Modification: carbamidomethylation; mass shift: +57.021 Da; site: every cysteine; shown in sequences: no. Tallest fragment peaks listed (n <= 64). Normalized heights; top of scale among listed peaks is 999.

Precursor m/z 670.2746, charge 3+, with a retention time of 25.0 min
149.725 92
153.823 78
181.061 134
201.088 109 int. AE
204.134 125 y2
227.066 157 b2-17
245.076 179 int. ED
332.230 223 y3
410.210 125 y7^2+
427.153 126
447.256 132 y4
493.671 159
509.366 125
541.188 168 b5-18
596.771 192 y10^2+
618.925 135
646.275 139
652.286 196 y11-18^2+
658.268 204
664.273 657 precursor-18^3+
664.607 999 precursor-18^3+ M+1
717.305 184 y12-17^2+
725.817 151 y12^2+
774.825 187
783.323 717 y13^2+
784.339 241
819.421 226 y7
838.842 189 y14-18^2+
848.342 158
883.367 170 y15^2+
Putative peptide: QDAEDEEDEEDEKDKGK
Posterior probability: 0.90
Modifications: none; Calculated monoisotopic mass: 2007.8029 Da; Precursor error: -0.5 ppm; Share of listed intensity explained: 73%; Backbone bonds with an ion: 8 of 16; Protein: Nuclear migration protein nudC (Nudc, O35685); Location: 143-159; Species: Mus musculus; Neutral mass: 2007.802 Da; Stretches of unproven order: Q1-D2, A3-E4, D8-E10, D11-K13, G16-K17

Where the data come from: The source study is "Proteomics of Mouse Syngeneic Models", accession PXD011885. Species: Mus musculus. Lysis in 100 mM sodium carbonate; 20,000 g pellet as membrane fraction solubilised in RIPA; FASP digestion with trypsin/LysC; nano-LC C18 EASY-Spray column on Q Exactive, label-free (LFQ). Recorded for this sample: strain: A20; tumor type: B cell lymphoma; extract: membrane-enriched fraction. The proteins underwent trypsin digestion. The peptide ions were fragmented by HCD; the mass spectrometer was Q Exactive.